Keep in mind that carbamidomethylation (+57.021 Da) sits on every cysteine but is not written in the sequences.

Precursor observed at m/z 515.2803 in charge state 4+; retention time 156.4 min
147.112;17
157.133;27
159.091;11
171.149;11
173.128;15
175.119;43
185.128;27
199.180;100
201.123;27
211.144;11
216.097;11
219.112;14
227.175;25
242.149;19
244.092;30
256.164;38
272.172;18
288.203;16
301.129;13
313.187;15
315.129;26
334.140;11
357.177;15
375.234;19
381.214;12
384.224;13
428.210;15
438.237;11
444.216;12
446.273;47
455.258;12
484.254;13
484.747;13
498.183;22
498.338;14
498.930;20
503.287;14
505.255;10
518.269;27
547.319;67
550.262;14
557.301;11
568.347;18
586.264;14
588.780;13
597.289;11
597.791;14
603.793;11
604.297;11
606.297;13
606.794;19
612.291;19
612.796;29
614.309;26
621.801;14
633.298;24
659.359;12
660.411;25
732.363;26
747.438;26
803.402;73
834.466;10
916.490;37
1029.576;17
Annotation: 147.112: y1+ +K; 381.214: y3+ +YA; 518.269: y4+ +H; 633.298: y5+ +D; 732.363: y6+ +V; 803.402: y7+ +A; 916.490: y8+ +I; 1029.576: y9+ +L; 185.128: b2+ +IA; 256.164: b3+ +A; 568.347: b6+ +LQA; 201.123: y2-NH3+; 157.133: a2+; 313.187: int ALQ; 315.129: int ADQ; 334.140: int FAD; 357.177: int DQL; 384.224: int AALQ; 428.210: int ADQL
Putative peptide: IAALQAFADQLIAVDHYAK - 99%
Mods: none
Theoretical neutral mass: 2057.0946 Da
Error: -1.2 ppm
Bonds covered: 11 of 18
Protein match: Spectrin alpha chain, non-erythrocytic 1 (Sptan1, P16546)
Position in protein: 1501-1519
Organism: Mus musculus

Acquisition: Sample source (organism): Mus musculus. Conditions of this sample: material: whole brain; genotype: microglia-specific Grb2 knockout (Cx3cr1-Cre Grb2 fl/fl); health: hydrocephalus. Protease: trypsin. These are HCD spectra acquired on Q Exactive Plus.